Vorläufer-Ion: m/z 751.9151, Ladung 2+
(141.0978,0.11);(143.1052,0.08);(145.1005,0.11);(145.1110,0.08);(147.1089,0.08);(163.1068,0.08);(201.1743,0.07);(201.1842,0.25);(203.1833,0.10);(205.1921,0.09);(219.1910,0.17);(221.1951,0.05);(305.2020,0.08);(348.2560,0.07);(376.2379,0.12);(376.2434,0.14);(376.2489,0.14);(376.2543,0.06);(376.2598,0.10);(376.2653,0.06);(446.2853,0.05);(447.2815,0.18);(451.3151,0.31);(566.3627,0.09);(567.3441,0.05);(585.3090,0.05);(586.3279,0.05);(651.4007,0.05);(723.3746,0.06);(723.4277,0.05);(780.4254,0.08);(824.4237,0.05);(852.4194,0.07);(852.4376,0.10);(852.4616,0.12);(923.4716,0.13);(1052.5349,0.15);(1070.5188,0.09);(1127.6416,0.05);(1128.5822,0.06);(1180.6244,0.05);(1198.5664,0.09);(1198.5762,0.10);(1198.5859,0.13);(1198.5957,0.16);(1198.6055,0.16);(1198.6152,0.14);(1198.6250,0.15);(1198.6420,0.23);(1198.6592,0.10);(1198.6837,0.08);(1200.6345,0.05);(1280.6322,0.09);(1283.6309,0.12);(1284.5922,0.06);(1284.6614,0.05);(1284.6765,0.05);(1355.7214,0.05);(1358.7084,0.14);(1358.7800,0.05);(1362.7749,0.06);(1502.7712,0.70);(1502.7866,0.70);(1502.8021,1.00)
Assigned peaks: 348.2560: a1, 376.2489: b1, 447.2815: b2, 451.3151: y1, 566.3627: a3, 651.4007: y3, 780.4254: y4, 852.4376: b5, 923.4716: b6, 1052.5349: b7
Possible sequences:
  [iTRAQ8plex]-AAFEEAEK[iTRAQ8plex] | confident, 98%
Mods: an iTRAQ 8-plex tag on the N-terminus and an iTRAQ 8-plex tag on K8 | Elemental formula: C53[13C]14H107N15[15N]2O21 | Explained intensity: 15% | Backbone bonds with an ion: 6 of 7

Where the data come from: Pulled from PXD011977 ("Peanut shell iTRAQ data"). Organism(s): Arachis hypogaea. The sample: run type: fraction series; material: shell; extract: high-pH reversed-phase peptide fraction; itraq channels: mixed treatment conditions. The proteins were cleaved with trypsin. Acquisition instrument: TripleTOF 5600.